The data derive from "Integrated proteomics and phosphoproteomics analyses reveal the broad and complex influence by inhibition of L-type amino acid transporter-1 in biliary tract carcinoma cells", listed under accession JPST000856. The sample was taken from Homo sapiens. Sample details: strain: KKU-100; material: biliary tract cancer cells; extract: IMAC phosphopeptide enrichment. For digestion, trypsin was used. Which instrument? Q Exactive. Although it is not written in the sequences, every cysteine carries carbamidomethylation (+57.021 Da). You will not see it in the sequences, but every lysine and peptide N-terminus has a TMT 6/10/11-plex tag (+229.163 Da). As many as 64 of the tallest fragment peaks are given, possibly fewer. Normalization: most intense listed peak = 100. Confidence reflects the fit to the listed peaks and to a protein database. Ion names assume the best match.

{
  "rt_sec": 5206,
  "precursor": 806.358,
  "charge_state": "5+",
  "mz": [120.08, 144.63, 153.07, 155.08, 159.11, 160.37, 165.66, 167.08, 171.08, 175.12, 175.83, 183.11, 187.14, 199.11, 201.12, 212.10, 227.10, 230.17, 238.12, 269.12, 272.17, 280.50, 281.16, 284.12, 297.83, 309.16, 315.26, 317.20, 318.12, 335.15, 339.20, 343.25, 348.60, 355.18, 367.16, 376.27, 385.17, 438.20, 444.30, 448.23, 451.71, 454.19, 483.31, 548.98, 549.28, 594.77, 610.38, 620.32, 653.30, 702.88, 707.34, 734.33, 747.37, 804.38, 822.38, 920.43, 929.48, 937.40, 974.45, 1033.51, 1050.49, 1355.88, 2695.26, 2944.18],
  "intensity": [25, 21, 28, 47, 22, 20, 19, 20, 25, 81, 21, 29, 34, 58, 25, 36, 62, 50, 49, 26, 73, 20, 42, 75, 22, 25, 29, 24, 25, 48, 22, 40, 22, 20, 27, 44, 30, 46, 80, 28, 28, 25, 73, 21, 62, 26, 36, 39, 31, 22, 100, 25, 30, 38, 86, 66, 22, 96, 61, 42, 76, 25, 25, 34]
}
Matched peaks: 175.12 y1 | 212.10 internal-PGG | 230.17 intact tag | 269.12 internal-PGGG | 284.12 internal-PEG | 315.26 a1 | 318.12 y2-NH3 | 335.15 y2 | 343.25 b1 | 385.17 internal-PEGT | 448.23 y3 | 483.31 b3-H3PO4 | 549.28 y4 | 620.32 y5 | 707.34 y6 | 747.37 b5-H3PO4 | 804.38 b6-H3PO4 | 822.38 y7 | 937.40 y8 | 1050.49 y9
Top hit: LAS(ph)PS(ph)GS(ph)TSSGLEVVAPEGTSAPGGGPGTLDDSATICR
Posterior probability: 55%
Runners-up: LAS(ph)PS(ph)GST(ph)SSGLEVVAPEGTSAPGGGPGTLDDSATICR (prob. 30%); other (prob. 15%)
Protein's organism: Homo sapiens